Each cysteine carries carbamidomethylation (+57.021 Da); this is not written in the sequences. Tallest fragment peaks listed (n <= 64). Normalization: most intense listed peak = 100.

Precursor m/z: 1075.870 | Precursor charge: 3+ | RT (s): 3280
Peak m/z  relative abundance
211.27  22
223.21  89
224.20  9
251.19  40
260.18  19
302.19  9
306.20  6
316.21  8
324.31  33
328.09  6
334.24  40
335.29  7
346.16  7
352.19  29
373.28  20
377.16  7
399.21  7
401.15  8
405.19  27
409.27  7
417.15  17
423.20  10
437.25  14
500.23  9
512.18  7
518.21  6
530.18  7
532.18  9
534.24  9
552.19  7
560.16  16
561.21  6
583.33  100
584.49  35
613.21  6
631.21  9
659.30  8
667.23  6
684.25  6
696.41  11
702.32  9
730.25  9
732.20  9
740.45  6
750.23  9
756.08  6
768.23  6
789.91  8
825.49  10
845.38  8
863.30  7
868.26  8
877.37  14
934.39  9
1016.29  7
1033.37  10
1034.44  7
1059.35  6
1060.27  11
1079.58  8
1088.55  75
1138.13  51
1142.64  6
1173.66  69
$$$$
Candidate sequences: {"SYTAEDTLAVGSYDHPVYNSTEEIPLLLK": "99%"}
Calculated monoisotopic mass: 3224.5765 Da
Bond coverage: 15 of 28
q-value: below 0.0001
Protein: Teichuronic acid biosynthesis protein TuaF (tuaF, O32269)
Location: 42-70
Residues the ladder does not order: S1-Y2, L8-V10, G11-S12, Y13-D14, H15-N19, S20-E22, P25-L26, L28-K29
Fragment assignments: y2 260.18 | y3 373.28 | y5 583.33 | y6 696.41 | y7 825.49 | y10 1142.64 | y15 2+ 877.37 | y17 2+ 1016.29 | y19 2+ 1088.55 | b2 251.19 | b3 352.19 | b4 423.20 | b5 552.19 | b6 667.23 | b7 768.23 | b4-H2O 405.19 | b5-H2O 534.24 | b7-H2O 750.23 | b8-H2O 863.30 | b16-H2O 2+ 845.38 | a2 223.21 | b6 2+ or b3-H2O 334.24 | b9-H2O or y16 2+ 934.39 | b19-H2O 2+ or b10-H2O 1033.37 | y5 isotope 584.49

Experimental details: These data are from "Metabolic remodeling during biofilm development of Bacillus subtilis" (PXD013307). The sample originates from Bacillus subtilis subsp. subtilis NCIB 3610 = ATCC 6051 = DSM 10. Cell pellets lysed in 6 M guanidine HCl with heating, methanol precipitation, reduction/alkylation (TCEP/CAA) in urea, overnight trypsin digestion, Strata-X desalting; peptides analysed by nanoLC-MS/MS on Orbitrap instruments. Experimental condition: strain: NCIB 3610; material: pellicle biofilm cells; time: 32 h. Protease used: trypsin. Ions fragmented via HCD. Fragments were measured at unit resolution, so match them within 0.5 m/z.